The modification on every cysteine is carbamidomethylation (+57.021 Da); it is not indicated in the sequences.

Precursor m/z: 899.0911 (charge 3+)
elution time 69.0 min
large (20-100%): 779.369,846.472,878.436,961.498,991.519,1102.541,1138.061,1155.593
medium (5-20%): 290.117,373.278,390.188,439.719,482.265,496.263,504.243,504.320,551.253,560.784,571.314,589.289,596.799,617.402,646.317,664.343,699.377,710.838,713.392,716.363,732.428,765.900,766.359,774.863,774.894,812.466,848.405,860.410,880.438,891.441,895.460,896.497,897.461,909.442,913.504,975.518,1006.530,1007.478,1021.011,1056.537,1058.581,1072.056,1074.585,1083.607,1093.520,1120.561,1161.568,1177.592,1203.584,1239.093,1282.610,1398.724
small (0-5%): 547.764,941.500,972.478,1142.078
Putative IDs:
1. MSAMAYNYVLEALSEN(deam)GKFDEALK - low
2. MSAMAYN(deam)YVLEALSENGKFDEALK - very low
Peak annotations, assuming the first:
b(3): 290.12
y(18)(2+): 1021.01
y(19)(2+): 1102.54
y(20)(2+): 1138.06
y(21)(2+): 1203.58
y(22)(2+): 1239.09
y(23)(2+): 1282.61

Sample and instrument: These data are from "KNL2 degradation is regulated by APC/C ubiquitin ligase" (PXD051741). The analysed material came from Arabidopsis thaliana. Experimental condition: extract: IgG bead affinity purification, in-gel tryptic digest. The protease used was trypsin. MS instrument: maXis.